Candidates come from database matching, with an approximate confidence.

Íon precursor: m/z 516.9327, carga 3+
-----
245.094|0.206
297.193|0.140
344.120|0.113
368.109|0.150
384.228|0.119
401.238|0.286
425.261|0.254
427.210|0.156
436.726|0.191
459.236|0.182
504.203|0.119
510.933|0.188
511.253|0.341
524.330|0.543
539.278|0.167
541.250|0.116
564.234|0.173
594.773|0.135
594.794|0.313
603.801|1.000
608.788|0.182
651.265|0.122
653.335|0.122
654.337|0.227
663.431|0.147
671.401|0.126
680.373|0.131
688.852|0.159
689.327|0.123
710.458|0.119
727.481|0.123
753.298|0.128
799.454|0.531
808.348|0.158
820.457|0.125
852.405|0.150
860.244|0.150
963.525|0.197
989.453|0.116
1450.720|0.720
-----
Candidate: VGSVEDYGAFVHLR
Confidence: almost certain
PTMs: none
Molecular formula: C70H105N19O21
Intensity explained: 41%
Stretches of unproven order: V1-S3, D6-Y7, G8-A9, H12-R14
Ion assignments:
-----
245.094|0.206 [n/a]
297.193|0.140 [n/a]
344.120|0.113 [n/a]
368.109|0.150 [n/a]
384.228|0.119 [n/a]
401.238|0.286 [n/a]
425.261|0.254 [y3]
427.210|0.156 [n/a]
436.726|0.191 [n/a]
459.236|0.182 [n/a]
504.203|0.119 [n/a]
510.933|0.188 [parent-H2O+++]
511.253|0.341 [parent-NH3+++]
524.330|0.543 [y4]
539.278|0.167 [y9++]
541.250|0.116 [n/a]
564.234|0.173 [n/a]
594.773|0.135 [n/a]
594.794|0.313 [y10-H2O++]
603.801|1.000 [y10++]
608.788|0.182 [n/a]
651.265|0.122 [n/a]
653.335|0.122 [y11++]
654.337|0.227 [n/a]
663.431|0.147 [n/a]
671.401|0.126 [y5]
680.373|0.131 [n/a]
688.852|0.159 [n/a]
689.327|0.123 [n/a]
710.458|0.119 [n/a]
727.481|0.123 [n/a]
753.298|0.128 [n/a]
799.454|0.531 [y7]
808.348|0.158 [n/a]
820.457|0.125 [n/a]
852.405|0.150 [n/a]
860.244|0.150 [n/a]
963.525|0.197 [n/a]
989.453|0.116 [n/a]
1450.720|0.720 [n/a]
-----

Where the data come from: The sample under study is from Nicotiana benthamiana. Sample conditions: material: leaf; treatment: TurboID-EYFP-p14 (bait); extract: streptavidin enrichment of biotinylated proteins; dose: 200 µM biotin; time: 40 h post-infiltration plus 6 h biotin; method: timsTOF Pro 2, DDA. Digestion was done with trypsin.